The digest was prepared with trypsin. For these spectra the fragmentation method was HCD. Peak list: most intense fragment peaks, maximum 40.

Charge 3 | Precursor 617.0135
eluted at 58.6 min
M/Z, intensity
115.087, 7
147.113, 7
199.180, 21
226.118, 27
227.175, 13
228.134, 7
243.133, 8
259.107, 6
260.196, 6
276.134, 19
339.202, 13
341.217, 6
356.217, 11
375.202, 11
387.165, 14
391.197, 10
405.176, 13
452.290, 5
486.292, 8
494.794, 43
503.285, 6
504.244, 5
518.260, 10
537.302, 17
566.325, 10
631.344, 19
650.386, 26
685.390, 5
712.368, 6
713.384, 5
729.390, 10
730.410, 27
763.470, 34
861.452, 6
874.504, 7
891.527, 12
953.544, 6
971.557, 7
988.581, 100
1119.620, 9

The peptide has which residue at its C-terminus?
Lysine [K].

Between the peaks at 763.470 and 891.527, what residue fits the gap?
The residue matching the gap of 128.057 is glutamine (Q), residue mass 128.059.

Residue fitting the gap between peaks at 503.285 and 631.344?
A difference of 128.059 is observed; it matches glutamine (Q), residue mass 128.059.

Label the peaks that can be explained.
147.113 (y1+ +K) | 260.196 (y2+ +L) | 537.302 (y4+ +NY) | 650.386 (y5+ +L) | 763.470 (y6+ +L) | 891.527 (y7+ +Q) | 988.581 (y8+ +P) | 494.794 (y8++) | 1119.620 (y9+ +M) | 227.175 (b2+ +IL) | 356.217 (b3+ +E) | 503.285 (b4+ +F) | 631.344 (b5+ +Q) | 730.410 (b6+ +V) | 861.452 (b7+ +M) | 874.504 (y7-NH3+) | 971.557 (y8-NH3+) | 713.384 (b6-NH3+) | 199.180 (a2+) | 226.118 (internal PQ) | 228.134 (internal QV) | 243.133 (internal LE) | 276.134 (internal FQ) | 339.202 (internal PQL) | 341.217 (internal LLN) | 375.202 (internal FQV) | 387.165 (internal EFQ-H2O) | 391.197 (internal LNY) | 405.176 (internal EFQ) | 504.244 (internal EFQV) | 518.260 (internal LEFQ) | 566.325 (internal PQLLN) | 729.390 (internal PQLLNY)

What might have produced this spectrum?
  ILEFQVMPQLLNYLK	confident, 99%

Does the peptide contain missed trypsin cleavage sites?
No missed sites.